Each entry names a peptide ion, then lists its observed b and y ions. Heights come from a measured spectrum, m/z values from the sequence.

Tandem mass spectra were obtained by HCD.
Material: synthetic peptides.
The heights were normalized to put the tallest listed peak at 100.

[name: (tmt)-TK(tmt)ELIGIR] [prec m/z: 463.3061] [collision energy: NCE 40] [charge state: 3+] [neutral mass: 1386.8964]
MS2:
175.119;100 = y1
288.203;4 = y2
331.218;7 = b1
344.742;7 = b2 2+
345.224;14 = y3
409.263;80 = b3 2+
458.309;18 = y4
465.805;73 = b4 2+
522.347;32 = b5 2+
529.350;17 = y7 2+
550.858;60 = b6 2+
571.393;22 = y5
700.435;5 = y6
817.518;3 = b3
$$$$

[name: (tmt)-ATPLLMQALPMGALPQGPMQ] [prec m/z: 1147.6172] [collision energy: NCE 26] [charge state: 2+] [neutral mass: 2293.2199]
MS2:
147.076;2 = y1
375.170;6 = y3
402.255;3 = b2
432.191;13 = y4
657.302;100 = y6
725.476;5 = b5
770.387;8 = y7
856.516;6 = b6
898.445;3 = y9
984.575;5 = b7
1055.612;20 = b8
1126.538;21 = y11
1168.696;62 = b9
1239.622;3 = y12
1396.789;4 = b11
1524.848;9 = b13
1637.932;32 = b14
$$$$

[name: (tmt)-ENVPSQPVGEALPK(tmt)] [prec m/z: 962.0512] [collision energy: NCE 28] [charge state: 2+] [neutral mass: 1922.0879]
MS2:
359.213;8 = b1
376.276;7 = y1
473.256;20 = b2
473.328;100 = y2
572.324;71 = b3
586.413;11 = y3
657.450;11 = y4
669.377;4 = b4
676.393;11 = y11 2+
725.927;4 = y12 2+
756.409;3 = b5
786.492;3 = y5
843.514;10 = y6
884.468;39 = b6
1039.635;32 = y8
1080.589;8 = b8
1266.653;6 = b10
1337.690;9 = b11
1351.778;48 = y11
1450.774;29 = b12
$$$$

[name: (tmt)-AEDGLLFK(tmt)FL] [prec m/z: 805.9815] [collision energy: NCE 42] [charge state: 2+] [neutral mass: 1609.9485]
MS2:
279.170;2 = y2
301.207;33 = b1
430.250;26 = b2
505.336;10 = y6 2+
545.277;100 = b3
602.298;52 = b4
636.428;25 = y3
666.900;23 = b8 2+
715.382;78 = b5
740.434;8 = b9 2+
783.497;35 = y4
828.466;59 = b6
896.581;16 = y5
975.535;23 = b7
1009.665;3 = y6
1066.686;16 = y7
1181.713;4 = y8
1310.756;4 = y9
$$$$

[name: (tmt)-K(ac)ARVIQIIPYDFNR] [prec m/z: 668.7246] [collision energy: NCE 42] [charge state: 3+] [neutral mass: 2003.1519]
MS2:
175.119;66 = y1
289.162;8 = y2
314.211;23 = b3 2+
363.745;5 = b4 2+
400.276;16 = b1
406.190;5 = y6 2+
420.287;12 = b5 2+
436.230;100 = y3
471.313;21 = b2
484.316;76 = b6 2+
540.858;42 = b7 2+
551.257;12 = y4
597.400;17 = b8 2+
627.414;4 = b3
714.321;11 = y5
784.972;4 = b11 2+
811.373;51 = y6
839.566;6 = b5
967.625;10 = b6
1037.542;2 = y8
1080.709;8 = b7
1193.793;3 = b8
$$$$

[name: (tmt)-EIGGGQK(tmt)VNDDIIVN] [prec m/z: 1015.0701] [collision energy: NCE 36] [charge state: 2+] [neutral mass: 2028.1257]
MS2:
133.061;3 = y1
232.129;2 = y2
359.213;14 = b1
472.297;5 = b2
529.318;3 = b3
564.843;6 = b7 2+
586.340;2 = b4
614.377;10 = b8 2+
671.398;4 = b9 2+
728.912;18 = b10 2+
771.420;2 = b6
786.425;100 = b11 2+
842.967;32 = b12 2+
899.509;18 = b13 2+
949.043;6 = b14 2+
1128.678;1 = b7
$$$$

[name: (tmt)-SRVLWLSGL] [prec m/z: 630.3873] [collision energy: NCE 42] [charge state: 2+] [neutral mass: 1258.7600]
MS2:
132.102;59 = y1
189.123;71 = y2
276.155;22 = y3
317.202;7 = b1
343.232;47 = b4 2+
389.239;3 = y4
436.271;100 = b5 2+
473.303;20 = b2
492.813;41 = b6 2+
536.329;31 = b7 2+
564.840;19 = b8 2+
572.372;12 = b3
575.319;2 = y5
685.456;36 = b4
871.535;42 = b5
943.572;3 = y8
984.619;8 = b6
1071.651;3 = b7
1128.673;3 = b8
$$$$

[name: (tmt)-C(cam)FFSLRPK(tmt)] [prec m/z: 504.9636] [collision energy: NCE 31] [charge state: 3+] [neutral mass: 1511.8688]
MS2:
237.168;11 = y2 2+
315.218;2 = y3 2+
371.760;3 = y4 2+
376.276;20 = y1
390.201;6 = b1
473.328;100 = y2
488.811;2 = y6 2+
520.781;24 = b6 2+
537.269;9 = b2
562.345;8 = y7 2+
569.307;4 = b7 2+
684.338;12 = b3
771.370;20 = b4
884.454;6 = b5
$$$$

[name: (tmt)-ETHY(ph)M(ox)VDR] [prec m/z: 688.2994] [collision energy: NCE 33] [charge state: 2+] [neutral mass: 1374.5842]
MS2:
175.119;100 = y1
290.146;14 = y2
359.213;27 = b1
389.214;6 = y3
460.260;15 = b2
494.196;6 = b5 2+
543.730;7 = b6 2+
597.319;14 = b3
601.244;11 = b7 2+
779.279;6 = y5
840.349;7 = b4
916.338;7 = y6
1017.386;9 = y7
1201.480;26 = b7
$$$$

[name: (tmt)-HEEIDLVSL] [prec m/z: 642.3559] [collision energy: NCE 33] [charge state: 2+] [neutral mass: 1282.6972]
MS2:
132.102;5 = y1
219.134;22 = y2
318.202;1 = y3
367.229;2 = b1
369.703;4 = b4 2+
427.216;100 = b5 2+
483.758;20 = b6 2+
496.272;2 = b2
533.293;1 = b7 2+
576.809;2 = b8 2+
625.314;7 = b3
738.398;5 = b4
853.425;41 = b5
966.509;26 = b6
1065.578;9 = b7
$$$$

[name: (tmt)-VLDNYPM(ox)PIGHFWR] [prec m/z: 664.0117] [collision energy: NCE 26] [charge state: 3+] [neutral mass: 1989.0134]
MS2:
175.119;5 = y1
323.166;2 = y4 2+
329.239;3 = b1
351.677;3 = y5 2+
361.198;3 = y2
442.323;3 = b2
456.746;28 = y7 2+
508.267;6 = y3
557.350;14 = b3
578.790;57 = y9 2+
645.326;5 = y4
660.321;3 = y10 2+
671.393;63 = b4
702.347;23 = y5
741.884;2 = b11 2+
815.431;6 = y6
834.456;100 = b5
912.484;86 = y7
1059.519;6 = y8
1078.544;11 = b7
1156.572;12 = y9
$$$$

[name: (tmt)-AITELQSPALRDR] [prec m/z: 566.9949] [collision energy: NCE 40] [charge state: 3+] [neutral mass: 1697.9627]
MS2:
175.119;49 = y1
280.169;1 = y4 2+
290.146;7 = y2
301.207;22 = b1
315.688;1 = y5 2+
364.214;15 = y6 2+
407.730;7 = y7 2+
414.291;24 = b2
471.759;3 = y8 2+
515.339;26 = b3
528.301;12 = y9 2+
559.331;1 = y4
592.823;2 = y10 2+
630.368;2 = y5
643.347;8 = y11 2+
644.382;100 = b4
699.889;5 = y12 2+
705.419;2 = b11 2+
727.421;13 = y6
757.466;31 = b5
762.933;11 = b12 2+
814.453;7 = y7
885.524;8 = b6
942.512;3 = y8
972.556;4 = b7
1055.596;1 = y9
$$$$

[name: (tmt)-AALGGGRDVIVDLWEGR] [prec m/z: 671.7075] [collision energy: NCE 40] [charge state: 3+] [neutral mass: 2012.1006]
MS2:
175.119;55 = y1
232.140;55 = y2
301.207;17 = b1
361.183;6 = y3
372.244;17 = b2
406.751;9 = b7 2+
464.264;27 = b8 2+
485.328;16 = b3
513.798;7 = b9 2+
542.350;10 = b4
547.262;12 = y4
570.340;18 = b10 2+
599.371;6 = b5
619.875;10 = b11 2+
656.393;10 = b6
660.346;68 = y5
677.388;100 = b12 2+
733.930;16 = b13 2+
775.373;17 = y6
826.970;8 = b14 2+
856.958;7 = y16 2+
874.442;25 = y7
891.491;8 = b15 2+
920.002;8 = b16 2+
987.526;22 = y8
1086.594;11 = y9
1201.621;13 = y10
1353.769;8 = b12
$$$$